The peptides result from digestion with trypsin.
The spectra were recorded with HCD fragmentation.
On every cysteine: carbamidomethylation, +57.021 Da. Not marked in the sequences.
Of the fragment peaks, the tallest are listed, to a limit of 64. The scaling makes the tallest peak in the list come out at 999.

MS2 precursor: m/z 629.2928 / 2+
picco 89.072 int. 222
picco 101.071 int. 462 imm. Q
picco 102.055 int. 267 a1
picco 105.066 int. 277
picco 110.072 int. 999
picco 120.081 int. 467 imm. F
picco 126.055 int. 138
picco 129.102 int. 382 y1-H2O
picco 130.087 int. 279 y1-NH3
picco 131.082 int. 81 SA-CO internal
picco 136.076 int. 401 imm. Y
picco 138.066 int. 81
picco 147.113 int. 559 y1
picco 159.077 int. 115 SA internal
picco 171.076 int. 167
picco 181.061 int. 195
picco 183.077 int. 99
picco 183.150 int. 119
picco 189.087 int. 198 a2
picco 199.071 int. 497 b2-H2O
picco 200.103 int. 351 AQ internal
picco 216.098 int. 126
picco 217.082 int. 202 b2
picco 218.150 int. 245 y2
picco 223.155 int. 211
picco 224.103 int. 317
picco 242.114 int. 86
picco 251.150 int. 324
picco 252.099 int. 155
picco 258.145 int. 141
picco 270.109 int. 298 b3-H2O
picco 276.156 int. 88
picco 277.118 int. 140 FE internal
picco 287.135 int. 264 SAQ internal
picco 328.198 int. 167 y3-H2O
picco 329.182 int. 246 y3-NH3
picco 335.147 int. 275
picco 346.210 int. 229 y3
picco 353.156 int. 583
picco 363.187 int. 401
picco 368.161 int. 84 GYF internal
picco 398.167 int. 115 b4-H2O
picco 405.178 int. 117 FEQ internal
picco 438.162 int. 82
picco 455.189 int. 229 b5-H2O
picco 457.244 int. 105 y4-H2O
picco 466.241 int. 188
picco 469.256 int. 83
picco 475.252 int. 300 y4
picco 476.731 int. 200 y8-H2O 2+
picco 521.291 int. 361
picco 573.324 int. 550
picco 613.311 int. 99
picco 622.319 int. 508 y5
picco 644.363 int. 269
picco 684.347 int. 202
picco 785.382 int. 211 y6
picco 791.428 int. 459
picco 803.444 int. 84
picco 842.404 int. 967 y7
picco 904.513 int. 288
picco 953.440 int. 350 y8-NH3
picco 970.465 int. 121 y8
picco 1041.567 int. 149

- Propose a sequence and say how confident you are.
  ESAQGYFEQAK
Confidence in the match: 99%
Other contenders: none found
Apparently also in the isolation window: SQHLFAPISEK, charge 2, m/z 628.84; its peaks: 216.098 b2 | 276.156 y2 | 353.156 b3 | 363.187 y3 | 466.241 b4 | 573.324 y5 | 613.311 b5 | 644.363 y6 | 684.347 b6 | 791.428 y7 | 904.513 y8 | 1041.567 y9